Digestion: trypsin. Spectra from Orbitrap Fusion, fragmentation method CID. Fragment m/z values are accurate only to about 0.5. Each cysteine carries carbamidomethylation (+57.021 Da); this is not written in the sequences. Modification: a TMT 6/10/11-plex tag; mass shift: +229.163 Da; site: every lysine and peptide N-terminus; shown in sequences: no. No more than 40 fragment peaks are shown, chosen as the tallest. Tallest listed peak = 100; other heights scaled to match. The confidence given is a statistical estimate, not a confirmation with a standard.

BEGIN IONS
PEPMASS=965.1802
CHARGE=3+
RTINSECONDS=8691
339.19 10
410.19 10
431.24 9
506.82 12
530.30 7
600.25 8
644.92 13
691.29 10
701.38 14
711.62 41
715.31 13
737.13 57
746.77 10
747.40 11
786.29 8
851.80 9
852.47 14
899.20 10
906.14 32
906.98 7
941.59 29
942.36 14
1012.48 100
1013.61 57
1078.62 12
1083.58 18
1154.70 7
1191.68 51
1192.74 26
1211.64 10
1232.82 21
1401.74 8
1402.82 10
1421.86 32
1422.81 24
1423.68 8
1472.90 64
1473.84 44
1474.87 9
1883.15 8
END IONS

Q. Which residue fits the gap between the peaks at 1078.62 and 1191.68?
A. Between the peaks lies a gap of 113.06, matching leucine or isoleucine (L/I), for which the residue mass is 113.08.

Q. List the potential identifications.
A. GEALFESDLPLAPLGAAPEAGQVQQR, probability 99%

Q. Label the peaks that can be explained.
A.
431.24 → y3
530.30 → y4
715.31 → y6
786.29 → y7
1012.48 → y9
506.82 → y9²⁺
1083.58 → y10
1154.70 → y11
1211.64 → y12
1421.86 → y14
711.62 → y14²⁺
746.77 → y15²⁺
851.80 → y17²⁺
600.25 → b4
747.40 → b5
1078.62 → b8
1191.68 → b9
644.92 → b10²⁺
1401.74 → b11
701.38 → b11²⁺
1472.90 → b12
737.13 → b12²⁺
906.14 → b16²⁺
941.59 → b17²⁺
1013.61 → y9+i
1192.74 → b9+i
1422.81 → y14+i
1473.84 → b12+i

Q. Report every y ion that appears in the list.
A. y3, y4, y6, y7, y9, y10, y11, y12, y14, y15 and y17.